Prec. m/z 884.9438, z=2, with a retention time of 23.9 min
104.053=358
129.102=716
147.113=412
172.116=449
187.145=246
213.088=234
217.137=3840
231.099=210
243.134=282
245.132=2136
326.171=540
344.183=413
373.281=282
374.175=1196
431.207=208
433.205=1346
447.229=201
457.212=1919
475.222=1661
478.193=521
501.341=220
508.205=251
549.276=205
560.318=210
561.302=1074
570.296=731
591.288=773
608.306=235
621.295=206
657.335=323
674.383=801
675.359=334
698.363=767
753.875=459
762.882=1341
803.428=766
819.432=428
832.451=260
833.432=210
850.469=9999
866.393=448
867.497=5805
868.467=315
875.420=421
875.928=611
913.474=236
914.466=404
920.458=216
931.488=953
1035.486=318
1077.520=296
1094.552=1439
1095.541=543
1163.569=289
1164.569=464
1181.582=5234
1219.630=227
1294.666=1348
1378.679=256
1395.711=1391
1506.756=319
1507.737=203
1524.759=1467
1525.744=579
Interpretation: MIETISYQELKGNDK (confident, 99%)
Chemical formula: C76H125N19O27S
Monoisotopic mass: 1767.8713 Da
Error: +1.0 ppm
Matched intensity: 60%
From protein: Uncharacterized protein (MMP1317, Q6LXN2)
Taxon: Methanococcus maripaludis
Neutral mass: 1767.873 Da
Annotation: y10 at 1181.582 | a2 at 217.137 | b2 at 245.132 | b4-H2O at 457.212 | b4 at 475.222 | y13 at 1524.759 | y9 at 1094.552 | y12 at 1395.711 | y11 at 1294.666 | y4 at 433.205 | y13++ at 762.882 | b3 at 374.175 | y5 at 561.302 | y8 at 931.488 | y6 at 674.383 | y12++ at 698.363 | y7 at 803.428 | b5-H2O at 570.296 | y1-H2O at 129.102 | int IET-H2O at 326.171 | y13-H2O++ at 753.875 | y14++ at 819.432 | int IET at 344.183 | y1 at 147.113 | y8-NH3 at 914.466 | imm. M at 104.053 | b6-H2O at 657.335 | y13-H2O at 1506.756 | y9-NH3 at 1077.520 | y10-H2O at 1163.569 | int IE at 243.134 | y12-NH3 at 1378.679 | int SYQE at 508.205 | y8-H2O at 913.474 | int ET-H2O at 213.088 | int ET at 231.099 | b13 at 1507.737 | a4 at 447.229

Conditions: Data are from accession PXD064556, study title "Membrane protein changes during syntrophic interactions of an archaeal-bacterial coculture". Species in the dataset: Nitratidesulfovibrio vulgaris str. Hildenborough and Methanococcus maripaludis S2. The study examines how membrane proteins change when the methanogenic archaeon Methanococcus maripaludis grows in syntrophic coculture with the bacterium Desulfovibrio vulgaris. Monocultures of each partner and cocultures were grown anaerobically in CCMA medium to stationary phase, in 5 biological replicates each, and analysed by label-free proteomics. Sample details: treatment: monoculture; material: whole cells; medium: CCMA medium, anaerobic, 37 °C; time: stationary phase. Peptides were produced with trypsin as the protease. Instrument and fragmentation method: Orbitrap Exploris 480, HCD.